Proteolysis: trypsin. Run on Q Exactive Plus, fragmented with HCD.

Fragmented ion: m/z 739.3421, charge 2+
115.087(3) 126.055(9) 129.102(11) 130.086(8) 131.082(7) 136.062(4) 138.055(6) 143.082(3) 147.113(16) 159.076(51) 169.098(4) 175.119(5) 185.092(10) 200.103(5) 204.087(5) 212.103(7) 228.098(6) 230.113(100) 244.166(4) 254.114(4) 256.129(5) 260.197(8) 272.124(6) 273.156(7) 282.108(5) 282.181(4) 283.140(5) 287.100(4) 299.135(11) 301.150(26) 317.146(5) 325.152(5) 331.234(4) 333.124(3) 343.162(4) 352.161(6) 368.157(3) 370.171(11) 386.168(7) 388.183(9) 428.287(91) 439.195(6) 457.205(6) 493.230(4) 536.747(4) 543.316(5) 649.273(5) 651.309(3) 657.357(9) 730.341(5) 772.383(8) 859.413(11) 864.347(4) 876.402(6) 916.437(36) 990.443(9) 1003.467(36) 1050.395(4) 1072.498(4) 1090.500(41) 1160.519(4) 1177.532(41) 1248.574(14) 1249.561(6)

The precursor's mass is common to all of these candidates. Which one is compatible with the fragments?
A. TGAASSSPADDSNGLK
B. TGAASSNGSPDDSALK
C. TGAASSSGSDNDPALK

TGAASSSGSDNDPALK, option C. Number of matched b and y ions: 12 for A, 11 for B and 18 for C.

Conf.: secure
Matched peaks:
| m/z | ion |
|---|---|
| 147.113 | y1 |
| 260.197 | y2 |
| 331.234 | y3 |
| 428.287 | y4 |
| 543.316 | y5 |
| 657.357 | y6 |
| 772.383 | y7 |
| 859.413 | y8 |
| 916.437 | y9 |
| 1003.467 | y10 |
| 1090.500 | y11 |
| 1177.532 | y12 |
| 1248.574 | y13 |
| 159.076 | b2 |
| 230.113 | b3 |
| 301.150 | b4 |
| 388.183 | b5 |
| 1050.395 | b12 |
| 129.102 | y1-H2O |
| 130.086 | y1-NH3 |
| 493.230 | y10-H2O(2+) |
| 1072.498 | y11-H2O |
| 536.747 | y11-H2O(2+) |
| 212.103 | b3-H2O |
| 283.140 | b4-H2O |
| 370.171 | b5-H2O |
| 457.205 | b6-H2O |
| 131.082 | a2 |
| 273.156 | a4 |
| 730.341 | p-H2O(2+) |
| 115.087 | internal AA-CO |
| 143.082 | internal AA |
| 169.098 | internal PA |
| 200.103 | internal GAA |
| 282.181 | internal PAL |
| 317.146 | internal AASS |